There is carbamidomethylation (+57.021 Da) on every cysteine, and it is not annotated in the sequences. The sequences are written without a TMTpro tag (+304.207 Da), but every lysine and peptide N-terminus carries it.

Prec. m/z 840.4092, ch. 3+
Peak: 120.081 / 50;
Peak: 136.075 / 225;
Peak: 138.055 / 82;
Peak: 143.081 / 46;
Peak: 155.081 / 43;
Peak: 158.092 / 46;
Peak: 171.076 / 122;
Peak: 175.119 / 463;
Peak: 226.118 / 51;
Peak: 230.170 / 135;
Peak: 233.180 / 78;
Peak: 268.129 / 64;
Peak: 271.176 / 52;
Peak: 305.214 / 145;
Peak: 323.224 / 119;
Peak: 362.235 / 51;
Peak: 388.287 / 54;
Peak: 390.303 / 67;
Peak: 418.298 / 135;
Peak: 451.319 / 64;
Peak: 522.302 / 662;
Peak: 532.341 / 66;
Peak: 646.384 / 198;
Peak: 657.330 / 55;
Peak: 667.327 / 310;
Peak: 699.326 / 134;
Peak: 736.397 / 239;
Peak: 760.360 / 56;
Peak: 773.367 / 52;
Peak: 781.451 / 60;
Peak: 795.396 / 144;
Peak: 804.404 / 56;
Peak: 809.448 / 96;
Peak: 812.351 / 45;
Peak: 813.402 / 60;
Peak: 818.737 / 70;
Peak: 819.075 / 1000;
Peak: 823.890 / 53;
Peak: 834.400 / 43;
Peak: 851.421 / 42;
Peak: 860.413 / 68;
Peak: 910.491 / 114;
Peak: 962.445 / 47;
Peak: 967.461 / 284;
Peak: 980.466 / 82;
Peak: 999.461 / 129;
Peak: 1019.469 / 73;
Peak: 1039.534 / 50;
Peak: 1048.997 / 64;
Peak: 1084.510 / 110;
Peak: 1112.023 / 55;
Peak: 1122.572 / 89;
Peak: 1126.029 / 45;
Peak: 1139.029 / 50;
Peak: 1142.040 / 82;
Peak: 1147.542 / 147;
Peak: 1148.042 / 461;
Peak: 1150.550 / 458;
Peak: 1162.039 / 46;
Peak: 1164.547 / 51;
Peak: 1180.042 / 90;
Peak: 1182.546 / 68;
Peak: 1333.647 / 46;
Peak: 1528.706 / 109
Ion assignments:
175.119 y1 +R
522.302 y4 +YAI
736.397 y6 +VD
851.421 y7 +D
980.466 y8 +E
699.326 y11²⁺ +M[Oxidation]NR
418.298 b1 +I
532.341 b2 +N
646.384 b3 +N
809.448 b4 +Y
910.491 b5 +T
1122.572 b7 +PD
999.461 b14²⁺
158.092 y1-NH3
271.176 y2-NH3
1333.647 y11-CH4SO
667.327 y11-CH4SO²⁺
1164.547 b17-NH3²⁺
390.303 a1
781.451 a4
819.075 precursor-CH4SO³⁺
834.400 precursor-H2O³⁺
136.075 Imm-Y
305.214 whole tag
Top candidate: INNYTPDM[Oxidation]NREDVDYAIR
ID confidence: 99%
Mods: oxidation on M8
Elemental formula: C101[13C]7H168N28[15N]2O37S
Precursor error: -1.0 ppm
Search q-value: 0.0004
Taxon: Homo sapiens
Precursor neutral mass: 2518.206 Da

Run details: organism=Homo sapiens. The proteins underwent trypsin digestion. Measured on Orbitrap Exploris 480 (HCD).